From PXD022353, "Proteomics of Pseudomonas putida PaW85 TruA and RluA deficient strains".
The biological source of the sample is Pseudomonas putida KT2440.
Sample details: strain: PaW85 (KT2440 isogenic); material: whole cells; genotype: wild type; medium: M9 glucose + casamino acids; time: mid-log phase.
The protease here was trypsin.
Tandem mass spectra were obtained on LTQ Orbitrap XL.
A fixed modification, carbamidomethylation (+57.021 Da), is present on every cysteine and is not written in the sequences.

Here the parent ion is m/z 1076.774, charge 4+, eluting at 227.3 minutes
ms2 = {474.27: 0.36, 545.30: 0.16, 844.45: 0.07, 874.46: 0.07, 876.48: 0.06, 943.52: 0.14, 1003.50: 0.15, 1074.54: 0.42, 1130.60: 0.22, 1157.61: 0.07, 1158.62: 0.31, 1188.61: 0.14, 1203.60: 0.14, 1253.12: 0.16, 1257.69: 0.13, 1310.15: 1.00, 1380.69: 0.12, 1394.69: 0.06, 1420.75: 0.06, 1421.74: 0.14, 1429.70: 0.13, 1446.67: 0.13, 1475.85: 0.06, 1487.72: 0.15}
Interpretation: AEAAAGREFDQVVLGRPVFFVDEDPAADQEAEDTLAEVAR (0.60); another sequence or form (0.40)
Neutral mass: 4303.067 Da
Peak annotations:
mz,ion
474.27,y(4)
545.30,y(5) +A
874.46,y(8) +DTL
1003.50,y(9) +E
1074.54,y(10) +A
1203.60,y(11) +E
1446.67,y(13) +DQ
1130.60,b(21)++
1310.15,b(24)++ +DED
1429.70,b(27)++ +PAA